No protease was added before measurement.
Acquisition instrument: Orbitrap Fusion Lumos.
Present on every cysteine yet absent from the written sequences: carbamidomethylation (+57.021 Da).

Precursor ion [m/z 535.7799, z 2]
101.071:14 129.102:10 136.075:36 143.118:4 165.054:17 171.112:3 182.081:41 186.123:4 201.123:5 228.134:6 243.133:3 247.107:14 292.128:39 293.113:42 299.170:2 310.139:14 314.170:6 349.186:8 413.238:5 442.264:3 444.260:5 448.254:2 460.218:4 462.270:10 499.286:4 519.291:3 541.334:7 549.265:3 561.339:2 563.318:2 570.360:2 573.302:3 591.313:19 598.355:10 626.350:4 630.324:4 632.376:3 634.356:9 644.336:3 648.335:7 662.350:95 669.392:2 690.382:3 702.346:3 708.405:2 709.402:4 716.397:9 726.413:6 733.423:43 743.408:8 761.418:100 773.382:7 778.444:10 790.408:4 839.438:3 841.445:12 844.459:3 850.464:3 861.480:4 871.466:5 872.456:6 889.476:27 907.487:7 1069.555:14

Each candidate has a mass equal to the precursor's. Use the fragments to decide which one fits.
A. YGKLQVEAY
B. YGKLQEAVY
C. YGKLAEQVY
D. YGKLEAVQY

YGKLEAVQY, choice D.

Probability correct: 0.99
Marked peaks:
761.418 b7
662.350 b6
733.423 a7
293.113 y2-NH3
182.081 y1
292.128 y2-H2O
136.075 Y immonium
889.476 b8
591.313 b5
310.139 y2
101.071 Q immonium
462.270 b4
634.356 a6
743.408 b7-H2O
349.186 b3
907.487 y8
314.170 int. LEA
228.134 int. VQ
872.456 b8-NH3
413.238 int. LEAV
871.466 b8-H2O
444.260 b4-H2O
861.480 a8
186.123 int. GK
143.118 int. AV-CO
644.336 b6-H2O
243.133 int. LE
850.464 y7
171.112 int. AV
442.264 int. KLEA
573.302 b5-H2O
299.170 int. AVQ
563.318 a5